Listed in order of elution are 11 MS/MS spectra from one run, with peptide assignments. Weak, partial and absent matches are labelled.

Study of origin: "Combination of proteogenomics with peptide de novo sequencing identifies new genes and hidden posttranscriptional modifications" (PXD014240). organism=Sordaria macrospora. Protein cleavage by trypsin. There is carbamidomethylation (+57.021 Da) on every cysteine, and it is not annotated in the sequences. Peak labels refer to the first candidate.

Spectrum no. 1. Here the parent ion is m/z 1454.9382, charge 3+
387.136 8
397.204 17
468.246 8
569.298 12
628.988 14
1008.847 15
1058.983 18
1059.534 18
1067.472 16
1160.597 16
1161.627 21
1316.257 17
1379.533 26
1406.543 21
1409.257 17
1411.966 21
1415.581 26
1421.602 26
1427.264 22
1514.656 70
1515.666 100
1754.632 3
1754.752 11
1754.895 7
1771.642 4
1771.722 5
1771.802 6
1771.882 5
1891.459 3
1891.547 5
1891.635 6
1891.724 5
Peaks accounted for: nothing assigned
Peptide call: none found

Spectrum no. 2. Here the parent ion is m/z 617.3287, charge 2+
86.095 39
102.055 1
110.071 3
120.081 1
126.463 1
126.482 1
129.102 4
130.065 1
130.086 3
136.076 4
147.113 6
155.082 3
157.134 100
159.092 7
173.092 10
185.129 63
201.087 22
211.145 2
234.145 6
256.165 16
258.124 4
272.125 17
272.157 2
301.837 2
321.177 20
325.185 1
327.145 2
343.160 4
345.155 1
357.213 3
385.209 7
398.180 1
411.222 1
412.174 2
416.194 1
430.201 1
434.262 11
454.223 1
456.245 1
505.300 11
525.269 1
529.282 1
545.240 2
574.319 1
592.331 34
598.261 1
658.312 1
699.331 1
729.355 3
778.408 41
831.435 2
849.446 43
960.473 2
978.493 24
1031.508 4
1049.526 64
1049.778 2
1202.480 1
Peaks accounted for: nothing assigned
Peptide call: no reliable match

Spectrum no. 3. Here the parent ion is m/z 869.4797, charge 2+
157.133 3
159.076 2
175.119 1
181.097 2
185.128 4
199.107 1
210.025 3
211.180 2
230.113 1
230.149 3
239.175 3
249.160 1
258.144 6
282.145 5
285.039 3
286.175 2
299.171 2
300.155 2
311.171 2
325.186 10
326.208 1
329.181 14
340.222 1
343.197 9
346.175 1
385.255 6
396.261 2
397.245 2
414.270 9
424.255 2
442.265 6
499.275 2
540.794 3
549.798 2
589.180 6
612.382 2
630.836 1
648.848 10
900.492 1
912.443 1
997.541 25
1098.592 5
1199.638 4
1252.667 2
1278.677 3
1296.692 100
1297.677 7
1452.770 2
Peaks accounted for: nothing assigned
Peptide call: unassigned

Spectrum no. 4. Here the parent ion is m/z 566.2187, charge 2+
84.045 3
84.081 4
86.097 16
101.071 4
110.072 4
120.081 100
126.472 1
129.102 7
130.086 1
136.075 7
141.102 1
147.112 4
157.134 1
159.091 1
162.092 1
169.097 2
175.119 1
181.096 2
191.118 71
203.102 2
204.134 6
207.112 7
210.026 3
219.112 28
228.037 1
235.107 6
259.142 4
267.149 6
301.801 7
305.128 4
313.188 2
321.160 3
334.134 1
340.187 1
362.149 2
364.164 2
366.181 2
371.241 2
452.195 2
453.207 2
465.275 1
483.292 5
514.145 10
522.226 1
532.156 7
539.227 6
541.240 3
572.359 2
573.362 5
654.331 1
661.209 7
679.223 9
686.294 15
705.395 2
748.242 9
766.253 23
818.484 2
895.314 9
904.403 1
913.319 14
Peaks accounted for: nothing assigned
Peptide call: no peptide assigned

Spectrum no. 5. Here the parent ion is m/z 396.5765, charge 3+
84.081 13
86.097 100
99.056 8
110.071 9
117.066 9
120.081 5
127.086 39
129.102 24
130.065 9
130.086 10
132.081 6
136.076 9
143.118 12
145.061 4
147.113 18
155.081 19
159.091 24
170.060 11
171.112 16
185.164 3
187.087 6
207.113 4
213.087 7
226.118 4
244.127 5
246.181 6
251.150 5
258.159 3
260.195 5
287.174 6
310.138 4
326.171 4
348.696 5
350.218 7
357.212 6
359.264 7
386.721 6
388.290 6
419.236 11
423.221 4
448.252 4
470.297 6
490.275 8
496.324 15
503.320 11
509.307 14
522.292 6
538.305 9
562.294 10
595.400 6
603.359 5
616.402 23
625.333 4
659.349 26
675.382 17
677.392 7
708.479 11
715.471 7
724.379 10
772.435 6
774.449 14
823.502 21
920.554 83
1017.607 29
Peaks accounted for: nothing assigned
Peptide call: not identified

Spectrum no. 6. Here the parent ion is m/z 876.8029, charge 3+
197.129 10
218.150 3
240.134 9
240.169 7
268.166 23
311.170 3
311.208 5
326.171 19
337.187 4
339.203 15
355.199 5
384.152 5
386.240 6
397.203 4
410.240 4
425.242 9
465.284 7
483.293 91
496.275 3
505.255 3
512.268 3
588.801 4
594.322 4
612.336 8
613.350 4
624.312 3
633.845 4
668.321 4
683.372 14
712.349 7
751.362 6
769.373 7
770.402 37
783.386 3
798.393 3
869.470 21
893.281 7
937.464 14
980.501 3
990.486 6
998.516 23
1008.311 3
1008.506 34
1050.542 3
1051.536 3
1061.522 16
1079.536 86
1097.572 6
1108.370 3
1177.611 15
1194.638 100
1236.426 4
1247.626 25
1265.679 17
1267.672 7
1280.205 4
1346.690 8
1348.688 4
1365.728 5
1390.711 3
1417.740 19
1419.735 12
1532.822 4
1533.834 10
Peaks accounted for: nothing assigned
Peptide call: no peptide assigned

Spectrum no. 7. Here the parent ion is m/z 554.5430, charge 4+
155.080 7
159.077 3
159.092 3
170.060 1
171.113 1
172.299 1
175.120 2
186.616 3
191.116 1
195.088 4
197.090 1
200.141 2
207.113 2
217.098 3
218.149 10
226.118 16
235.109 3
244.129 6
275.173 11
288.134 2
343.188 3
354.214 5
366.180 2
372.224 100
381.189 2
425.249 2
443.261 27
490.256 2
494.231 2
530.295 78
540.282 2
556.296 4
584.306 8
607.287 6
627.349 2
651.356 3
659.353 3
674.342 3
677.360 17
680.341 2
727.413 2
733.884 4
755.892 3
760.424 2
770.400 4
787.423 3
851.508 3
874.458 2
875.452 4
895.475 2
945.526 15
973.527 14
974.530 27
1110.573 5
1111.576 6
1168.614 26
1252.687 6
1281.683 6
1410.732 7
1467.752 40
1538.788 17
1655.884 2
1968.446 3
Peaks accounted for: nothing assigned
Peptide call: no confident match
Seems to contain ions of: WRFPSLSVHGIEGAFSAPGAK, charge 4, m/z 554.29; its peaks: 218.149 y2 | 275.173 y3 | 343.188 b2 | 372.224 y4 | 443.261 y5 | 490.256 b3 | 530.295 y6 | 674.342 b5 | 677.360 y7 | 787.423 b6 | 874.458 b7 | 973.527 b8

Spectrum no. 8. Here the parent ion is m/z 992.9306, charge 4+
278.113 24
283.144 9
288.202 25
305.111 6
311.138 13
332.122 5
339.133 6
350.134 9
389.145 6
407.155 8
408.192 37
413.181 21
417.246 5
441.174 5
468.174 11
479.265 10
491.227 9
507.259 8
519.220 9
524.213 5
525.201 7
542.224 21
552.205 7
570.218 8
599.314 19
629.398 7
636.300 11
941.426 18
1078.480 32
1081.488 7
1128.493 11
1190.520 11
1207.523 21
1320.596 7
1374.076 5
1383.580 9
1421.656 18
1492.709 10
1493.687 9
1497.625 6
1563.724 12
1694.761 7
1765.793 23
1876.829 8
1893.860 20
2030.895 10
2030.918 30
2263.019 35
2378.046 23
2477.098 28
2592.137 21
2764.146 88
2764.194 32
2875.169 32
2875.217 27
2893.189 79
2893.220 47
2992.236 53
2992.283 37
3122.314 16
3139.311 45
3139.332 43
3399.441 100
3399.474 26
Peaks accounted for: nothing assigned
Peptide call: unassigned

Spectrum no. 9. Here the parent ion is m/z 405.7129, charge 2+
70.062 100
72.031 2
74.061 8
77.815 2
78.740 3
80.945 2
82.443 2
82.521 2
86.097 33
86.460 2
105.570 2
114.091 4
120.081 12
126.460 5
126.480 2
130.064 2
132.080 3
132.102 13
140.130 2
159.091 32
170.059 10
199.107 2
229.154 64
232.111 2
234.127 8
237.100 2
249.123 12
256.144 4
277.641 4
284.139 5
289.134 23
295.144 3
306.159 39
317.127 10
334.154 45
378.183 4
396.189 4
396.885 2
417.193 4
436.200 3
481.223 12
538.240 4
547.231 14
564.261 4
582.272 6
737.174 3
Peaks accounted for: nothing assigned
Peptide call: unidentified

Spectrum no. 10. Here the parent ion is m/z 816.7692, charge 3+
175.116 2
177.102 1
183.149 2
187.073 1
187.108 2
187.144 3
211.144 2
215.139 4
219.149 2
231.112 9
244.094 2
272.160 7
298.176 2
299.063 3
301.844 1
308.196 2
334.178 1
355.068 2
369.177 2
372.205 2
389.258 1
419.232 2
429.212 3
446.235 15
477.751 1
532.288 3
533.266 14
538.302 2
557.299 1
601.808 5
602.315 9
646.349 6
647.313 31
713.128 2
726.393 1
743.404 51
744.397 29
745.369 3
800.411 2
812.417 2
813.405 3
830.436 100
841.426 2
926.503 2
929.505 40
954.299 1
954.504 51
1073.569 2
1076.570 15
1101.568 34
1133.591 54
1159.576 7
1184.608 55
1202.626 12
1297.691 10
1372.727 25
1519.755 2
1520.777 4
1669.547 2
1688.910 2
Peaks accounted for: nothing assigned
Peptide call: not identified

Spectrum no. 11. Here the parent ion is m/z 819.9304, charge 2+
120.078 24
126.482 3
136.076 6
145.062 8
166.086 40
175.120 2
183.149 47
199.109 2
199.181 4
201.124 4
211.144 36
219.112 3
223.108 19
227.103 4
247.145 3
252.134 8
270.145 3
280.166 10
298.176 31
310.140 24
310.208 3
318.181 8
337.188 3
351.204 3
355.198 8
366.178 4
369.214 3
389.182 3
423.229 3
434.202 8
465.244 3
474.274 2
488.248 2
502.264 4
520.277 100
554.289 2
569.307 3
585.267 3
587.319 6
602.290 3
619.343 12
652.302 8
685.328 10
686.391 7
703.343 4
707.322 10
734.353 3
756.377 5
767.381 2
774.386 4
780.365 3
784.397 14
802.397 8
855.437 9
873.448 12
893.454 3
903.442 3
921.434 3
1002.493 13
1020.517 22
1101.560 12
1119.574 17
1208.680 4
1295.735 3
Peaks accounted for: nothing assigned
Peptide call: no confident match